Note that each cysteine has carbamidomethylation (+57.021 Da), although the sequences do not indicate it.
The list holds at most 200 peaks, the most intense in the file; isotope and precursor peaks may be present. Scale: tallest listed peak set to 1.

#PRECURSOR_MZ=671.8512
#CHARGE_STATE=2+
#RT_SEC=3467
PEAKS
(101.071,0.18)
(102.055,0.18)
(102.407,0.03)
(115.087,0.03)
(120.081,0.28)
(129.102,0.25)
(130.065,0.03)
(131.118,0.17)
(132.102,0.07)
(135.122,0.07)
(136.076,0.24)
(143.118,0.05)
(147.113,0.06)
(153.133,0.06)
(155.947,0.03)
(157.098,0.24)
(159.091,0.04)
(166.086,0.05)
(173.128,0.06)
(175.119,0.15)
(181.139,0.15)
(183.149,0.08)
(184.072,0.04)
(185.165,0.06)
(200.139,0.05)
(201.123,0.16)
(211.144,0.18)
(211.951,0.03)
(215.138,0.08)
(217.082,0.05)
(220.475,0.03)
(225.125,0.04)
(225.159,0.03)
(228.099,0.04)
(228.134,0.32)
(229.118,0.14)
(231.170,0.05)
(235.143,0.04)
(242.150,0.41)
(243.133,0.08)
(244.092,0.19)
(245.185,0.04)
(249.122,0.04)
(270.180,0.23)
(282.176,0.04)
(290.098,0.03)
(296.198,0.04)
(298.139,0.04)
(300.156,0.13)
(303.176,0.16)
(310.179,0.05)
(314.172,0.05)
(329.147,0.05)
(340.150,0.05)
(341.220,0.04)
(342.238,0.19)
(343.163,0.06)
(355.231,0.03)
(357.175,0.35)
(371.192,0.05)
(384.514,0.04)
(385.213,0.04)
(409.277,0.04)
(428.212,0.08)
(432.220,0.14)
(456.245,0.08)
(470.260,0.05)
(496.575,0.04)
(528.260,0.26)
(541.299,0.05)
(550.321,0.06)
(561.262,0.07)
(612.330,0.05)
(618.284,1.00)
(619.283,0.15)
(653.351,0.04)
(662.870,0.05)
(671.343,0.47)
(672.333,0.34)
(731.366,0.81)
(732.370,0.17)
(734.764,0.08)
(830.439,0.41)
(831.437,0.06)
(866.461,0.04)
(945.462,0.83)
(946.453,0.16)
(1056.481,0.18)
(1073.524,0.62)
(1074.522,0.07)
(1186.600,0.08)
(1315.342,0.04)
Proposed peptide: GVIQDVLGEEQR - 99%
Mods: none; Chemical formula: C56H95N17O21; Theoretical neutral mass: 1341.6888 Da; Share of listed intensity explained: 59%; Precursor neutral mass: 1341.688 Da; Order not shown by the fragments: G1-V2
Annotated peaks: Q immonium = 101.071; E immonium = 102.055; a2+ = 129.102; b2+ = 157.098; y1+ = 175.119; internal-IQ = 242.150; internal-QD = 244.092; b3+ = 270.180; internal-LGE = 300.156; y2+ = 303.176; internal-VIQ = 341.220; internal-QDV = 343.163; y6-H2O++ = 357.175; y3+ = 432.220; internal-VIQD = 456.245; y9-H2O++ = 528.260; y4+ = 561.262; b6+ = 612.330; y5+ = 618.284; y5+ isotope = 619.283; y6+ = 731.366; y6+ isotope = 732.370; y7+ = 830.439; y7+ isotope = 831.437; y8+ = 945.462; y9-NH3+ = 1056.481; y9+ = 1073.524; y9+ isotope = 1074.522; y10+ = 1186.600

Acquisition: Organism(s): Homo sapiens. Sample details: run type: fraction series; material: primary fibroblasts, quiescent; genotype: mixed 1:1: Atg5 knockout and wild type with vector; method: SILAC 13C6 Arg/Lys heavy (wild type) vs light (Atg5-/-), high-pH fractionation, Q Exactive; silac mix: heavy wild type plus vector, light Atg5-/-; fraction: fraction 2. Fragmentation technique: HCD.